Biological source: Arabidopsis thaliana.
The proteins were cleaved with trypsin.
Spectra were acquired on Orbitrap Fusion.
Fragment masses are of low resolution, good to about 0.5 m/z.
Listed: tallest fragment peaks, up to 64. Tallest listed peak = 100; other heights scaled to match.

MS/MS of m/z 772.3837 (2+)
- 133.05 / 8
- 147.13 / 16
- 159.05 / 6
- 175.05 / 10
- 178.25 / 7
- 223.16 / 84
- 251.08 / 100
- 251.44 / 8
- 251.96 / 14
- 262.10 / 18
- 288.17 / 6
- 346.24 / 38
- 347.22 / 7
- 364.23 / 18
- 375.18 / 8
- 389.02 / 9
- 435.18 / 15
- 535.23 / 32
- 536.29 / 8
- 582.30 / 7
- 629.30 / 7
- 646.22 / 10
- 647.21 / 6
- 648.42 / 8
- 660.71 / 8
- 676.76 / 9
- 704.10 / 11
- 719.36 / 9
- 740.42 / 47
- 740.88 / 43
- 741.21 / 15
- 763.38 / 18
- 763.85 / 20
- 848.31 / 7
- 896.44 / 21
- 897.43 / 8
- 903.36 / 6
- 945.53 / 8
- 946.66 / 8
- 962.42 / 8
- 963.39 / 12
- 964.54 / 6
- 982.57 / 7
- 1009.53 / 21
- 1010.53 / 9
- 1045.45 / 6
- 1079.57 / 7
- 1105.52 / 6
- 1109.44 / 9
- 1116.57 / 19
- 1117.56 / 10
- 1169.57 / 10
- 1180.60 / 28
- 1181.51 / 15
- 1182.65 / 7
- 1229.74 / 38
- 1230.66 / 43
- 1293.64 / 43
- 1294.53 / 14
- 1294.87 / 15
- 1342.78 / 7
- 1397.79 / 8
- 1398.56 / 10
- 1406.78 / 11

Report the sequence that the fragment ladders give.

The precursor, m/z 772.3837 with charge state 2+, has neutral mass 1542.753 Da.

Reading from the C-terminal end, the y series starts at water plus a proton (19.018):
y1 147.13: +128.11 = K/Q
y2 262.10: +114.97 = D
y3 375.18: +113.08 = L/I
y4 535.23: +160.05 = C(+57.02)
y5 648.42: +113.19 = L/I
y6 719.36: +70.94 = A
y7 848.31: +128.95 = E
y8 962.42: +114.11 = N
y9 1109.44: +147.02 = perhaps F, or M(+15.99)
y10 1180.60: +71.16 = A
y11 1293.64: +113.04 = L/I
y12 1406.78: +113.14 = L/I
From the final y ion to the whole peptide (MH+): 136.98 = H

b ions: N-terminus first, starting mass one proton (1.007):
b2 251.08: +250.07 = tentatively H + L/I, or S + Y, order unknown
b3 364.23: +113.15 = L/I
b4 435.18: +70.95 = A
b5 582.30: +147.12 = perhaps F, or M(+15.99)
b? 896.44: +314.14 = tentatively K/Q + W, order unknown
b? 1009.53: +113.09 = L/I
b? 1169.57: +160.04 = C(+57.02)
b? 1397.79: +228.22 = tentatively D + L/I, or E + V, or M + P, or N + N, order unknown
Subtracting water and the last b ion from MH+: 127.96 = K/Q

Sequence with mass gaps: HLLA[147.12 Da]NEALC(+57.02)LD(K/Q). L is written for L/I.

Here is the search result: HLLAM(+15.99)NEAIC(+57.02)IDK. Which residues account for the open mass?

Gap 147.12 -> M(+15.99) (147.035)
Peptide mass: 1542.753 Da (calculated).

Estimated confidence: firm, 99%
Fragment annotation: b2 at 251.08, a2 at 223.16, y11 at 1293.64, b3-H2O at 346.24, y4 at 535.23, y10 at 1180.60, b9 at 1009.53, b8 at 896.44, prec-H2O(2+) at 763.38, y2 at 262.10, b3 at 364.23, y1 at 147.13, b4 at 435.18, y10 iso1 at 1181.51, y11 iso1 at 1294.53, y12(2+) at 704.10, y12 at 1406.78, b10 at 1169.57, y6 at 719.36, b9 iso1 at 1010.53, y9 at 1109.44, y4 iso1 at 536.29, b12 at 1397.79, y8 at 962.42, y8-NH3 at 945.53, y3 at 375.18, y5 at 648.42, b8 iso1 at 897.43, b5 at 582.30, y7 at 848.31